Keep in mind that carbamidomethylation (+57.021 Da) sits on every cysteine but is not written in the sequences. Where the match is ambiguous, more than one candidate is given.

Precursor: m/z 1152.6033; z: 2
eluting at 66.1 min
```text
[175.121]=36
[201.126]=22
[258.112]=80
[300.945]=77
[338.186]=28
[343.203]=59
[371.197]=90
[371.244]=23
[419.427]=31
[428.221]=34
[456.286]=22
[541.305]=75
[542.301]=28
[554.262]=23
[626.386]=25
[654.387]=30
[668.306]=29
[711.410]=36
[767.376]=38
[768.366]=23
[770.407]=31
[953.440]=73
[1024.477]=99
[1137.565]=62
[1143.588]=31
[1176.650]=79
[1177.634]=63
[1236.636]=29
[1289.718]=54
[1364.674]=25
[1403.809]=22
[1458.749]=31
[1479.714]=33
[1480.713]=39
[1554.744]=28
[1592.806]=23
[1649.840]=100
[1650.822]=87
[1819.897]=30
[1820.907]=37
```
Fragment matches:
175.121,y_1 +R
338.186,y_2 +Y
554.262,y_4 +SE
668.306,y_5 +N
767.376,y_6 +V
953.440,y_8 +GE
1024.477,y_9 +A
1137.565,y_10 +I
1236.636,y_11 +V
1480.713,y_13 +DQ[Deamidated]
1650.822,y_15 +GL
1820.907,y_17 +GI
258.112,b_3 +AAD
371.197,b_4 +I
541.305,b_6 +IG
654.387,b_7 +I
711.410,b_8 +G
343.203,a_4
1143.588,precursor-H2O(2+)
Leading candidate: AADIIGIGLDQ[Deamidated]VIAGEVNSEYR [tentative]; else AADIIGIGLDQVIAGEVNSEYR at M+1 [speculative]

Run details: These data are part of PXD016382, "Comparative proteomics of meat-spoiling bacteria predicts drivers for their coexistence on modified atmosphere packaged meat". Conditions of this sample: material: bacterial cells; medium: meat simulation medium; time: exponential growth phase. Protease: trypsin. Which instrument and fragmentation? Q Exactive HF-X and HCD.